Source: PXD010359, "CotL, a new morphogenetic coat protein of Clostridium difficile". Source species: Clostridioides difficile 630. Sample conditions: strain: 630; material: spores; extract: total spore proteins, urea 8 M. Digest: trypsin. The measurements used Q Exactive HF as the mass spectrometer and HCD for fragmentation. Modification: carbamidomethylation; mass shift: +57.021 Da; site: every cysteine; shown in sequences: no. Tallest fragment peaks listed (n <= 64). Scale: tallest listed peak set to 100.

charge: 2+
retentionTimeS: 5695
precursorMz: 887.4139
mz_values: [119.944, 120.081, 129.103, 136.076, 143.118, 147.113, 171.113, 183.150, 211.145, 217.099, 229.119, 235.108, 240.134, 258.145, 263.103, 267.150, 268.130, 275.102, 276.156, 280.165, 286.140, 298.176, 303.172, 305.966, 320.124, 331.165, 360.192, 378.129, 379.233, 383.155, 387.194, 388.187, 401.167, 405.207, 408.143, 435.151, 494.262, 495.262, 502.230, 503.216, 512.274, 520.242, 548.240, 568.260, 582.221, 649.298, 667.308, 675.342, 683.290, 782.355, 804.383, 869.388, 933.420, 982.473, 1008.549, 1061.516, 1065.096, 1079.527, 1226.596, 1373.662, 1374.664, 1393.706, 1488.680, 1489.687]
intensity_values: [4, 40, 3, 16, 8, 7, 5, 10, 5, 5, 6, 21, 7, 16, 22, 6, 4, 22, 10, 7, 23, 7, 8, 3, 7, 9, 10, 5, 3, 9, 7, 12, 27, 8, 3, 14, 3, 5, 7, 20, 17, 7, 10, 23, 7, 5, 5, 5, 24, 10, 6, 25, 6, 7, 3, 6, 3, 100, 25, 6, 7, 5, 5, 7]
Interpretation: DGIDFFPLSVDYEEK
Est. probability: 99%
Competing matches: n/a
Elemental formula: C82H116N16O28; Explained intensity: 71%; Backbone bonds with an ion: 11 of 14; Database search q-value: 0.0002; Source protein: Polyribonucleotide nucleotidyltransferase (pnp, Q18BI4); Taxon: Clostridioides difficile; Neutral mass: 1772.813 Da; Order taken from the database: D1-I3, Y12-E13
Assigned peaks: Imm-F 120.08 | y1-H2O 129.10 | Imm-Y 136.08 | internal-GI-CO 143.12 | y1 147.11 | internal-GI 171.11 | internal-PL-CO 183.15 | internal-PL 211.15 | internal-ID 229.12 | internal-DF-CO 235.11 | a3 258.15 | internal-DF 263.10 | b3-H2O 268.13 | y2 276.16 | internal-PLS-H2O 280.17 | b3 286.14 | internal-PLS 298.18 | b4-H2O 383.16 | b4 401.17 | internal-DYE 408.14 | internal-PLSVD 512.27 | a5 520.24 | b5 548.24 | y4 568.26 | y5 683.29 | y6 782.36 | y7 869.39 | y8 982.47 | y9-H2O 1061.52 | y9 1079.53 | y10 1226.60 | y11 1373.66 | y11 iso1 1374.66 | y12 1488.68 | y12 iso1 1489.69